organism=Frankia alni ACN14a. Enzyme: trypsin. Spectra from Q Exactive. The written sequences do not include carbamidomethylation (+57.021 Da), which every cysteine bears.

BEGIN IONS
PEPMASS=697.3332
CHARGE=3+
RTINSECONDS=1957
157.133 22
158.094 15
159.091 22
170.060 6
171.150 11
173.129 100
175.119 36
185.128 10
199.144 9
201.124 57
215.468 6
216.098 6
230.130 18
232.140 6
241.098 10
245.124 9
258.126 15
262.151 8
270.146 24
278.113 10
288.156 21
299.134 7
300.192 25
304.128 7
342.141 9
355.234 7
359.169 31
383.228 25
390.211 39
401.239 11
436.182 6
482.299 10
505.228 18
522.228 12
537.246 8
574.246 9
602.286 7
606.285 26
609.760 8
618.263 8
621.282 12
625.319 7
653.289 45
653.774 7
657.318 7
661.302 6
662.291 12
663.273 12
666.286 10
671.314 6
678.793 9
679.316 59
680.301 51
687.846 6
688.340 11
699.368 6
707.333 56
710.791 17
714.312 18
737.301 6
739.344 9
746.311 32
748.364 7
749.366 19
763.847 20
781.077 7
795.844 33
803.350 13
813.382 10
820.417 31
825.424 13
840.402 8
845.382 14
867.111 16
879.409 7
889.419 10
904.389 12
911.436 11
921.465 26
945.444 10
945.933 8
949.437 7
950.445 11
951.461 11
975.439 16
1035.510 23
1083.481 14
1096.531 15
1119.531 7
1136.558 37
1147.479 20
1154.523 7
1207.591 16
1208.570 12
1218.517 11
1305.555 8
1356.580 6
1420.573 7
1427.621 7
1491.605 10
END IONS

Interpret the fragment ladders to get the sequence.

The neutral mass is 2088.978 Da for the 3+ precursor at m/z 697.3332.

Series: y; read from: C-terminus; start: water plus a proton (19.018):
y1 175.119: +156.101 = R
y2 232.140: +57.021 = G
y4 390.211: +158.071 = tentatively A + S, or G + T, order unknown
y5 537.246: +147.035 = M(+15.99)
y6 666.286: +129.040 = E
y7 803.350: +137.064 = H
y8 904.389: +101.039 = T
y9 975.439: +71.050 = A
y11 1147.479: +172.040 = tentatively D + G, order unknown
y12 1218.517: +71.038 = A
y13 1305.555: +87.038 = S
y14 1420.573: +115.018 = D
y15 1491.605: +71.032 = A
Gap from the last y ion to MH+: 598.38 = a gap of unknown composition

For the b series, read from the N-terminus and start from a proton (1.007):
b2 201.124: +200.117 = tentatively L/I + S, or T + V, order unknown
b3 288.156: +87.032 = S
b4 401.239: +113.083 = L/I

Joining the ladders at b 401.239 and y 1491.605: 198.15 = maybe V + V

From these steps alone: <200.117>SL<198.15>ADSA<172.040>ATHEM[+15.9949]<158.071>GR. Leu and Ile weigh the same, so both are written L.

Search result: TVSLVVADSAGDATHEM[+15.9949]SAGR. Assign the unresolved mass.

200.117: TV, 200.116 by calculation
198.15: VV, 198.137 by calculation
172.040: GD, 172.048 by calculation
158.071: SA, 158.069 by calculation
Peptide mass: 2088.975 Da (calculated).

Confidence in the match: very high
Fragment matches: y1 175.119; y2 232.140; y4 390.211; y5 537.246; y6 666.286; y7 803.350; y8 904.389; y9 975.439; y11 1147.479; y11 2+ 574.246; y12 1218.517; y12 2+ 609.760; y13 1305.555; y13 2+ 653.289; y14 1420.573; y14 2+ 710.791; y15 1491.605; y15 2+ 746.311; y16 2+ 795.844; y17 2+ 845.382; y19 2+ 945.444; b2 201.124; b3 288.156; b4 401.239; y1-NH3 158.094; y6-CH4SO 602.286; y7-CH4SO 739.344; y8-CH4SO 840.402; y9-CH4SO 911.436; y11-CH4SO 1083.481; y12-CH4SO 1154.523; y13-CH4SO 2+ 621.282; y14-CH4SO 1356.580; y14-CH4SO 2+ 678.793; y15-CH4SO 1427.621; y15-CH4SO 2+ 714.312; y15-H2O 2+ 737.301; y16-CH4SO 2+ 763.847; y17-CH4SO 2+ 813.382; b3-H2O 270.146; b4-H2O 383.228; b5-H2O 482.299; b20-H2O 2+ 949.437; a2 173.129; int(SAG) 216.098; int(VSL) 300.192